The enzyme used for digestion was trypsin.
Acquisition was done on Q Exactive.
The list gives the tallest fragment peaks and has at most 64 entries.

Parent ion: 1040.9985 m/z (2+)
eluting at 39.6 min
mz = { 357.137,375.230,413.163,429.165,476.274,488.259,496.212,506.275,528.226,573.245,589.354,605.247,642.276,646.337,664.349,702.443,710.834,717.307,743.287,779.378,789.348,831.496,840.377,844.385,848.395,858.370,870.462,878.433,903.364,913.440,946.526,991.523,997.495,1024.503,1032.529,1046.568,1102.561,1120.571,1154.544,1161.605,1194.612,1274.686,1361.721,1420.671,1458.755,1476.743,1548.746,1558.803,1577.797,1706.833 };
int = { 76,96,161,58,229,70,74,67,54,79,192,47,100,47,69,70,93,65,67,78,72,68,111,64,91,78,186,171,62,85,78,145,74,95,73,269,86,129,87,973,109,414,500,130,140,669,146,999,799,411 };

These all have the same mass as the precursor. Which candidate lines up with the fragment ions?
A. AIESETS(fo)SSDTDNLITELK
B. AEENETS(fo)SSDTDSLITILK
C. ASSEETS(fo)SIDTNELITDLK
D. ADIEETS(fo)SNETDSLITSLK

C
Ion types: b and y; matched: 2 for A, 0 for B, 13 for C and 0 for D.

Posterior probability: 0.90
Interpreted peaks:
357.137  b4-H2O
375.230  y3
476.274  y4
589.354  y5
605.247  b6
702.443  y6
831.496  y7
1046.568  y9
1161.605  y10
1274.686  y11
1361.721  y12
1458.755  y13-H2O
1476.743  y13
1577.797  y14
1706.833  y15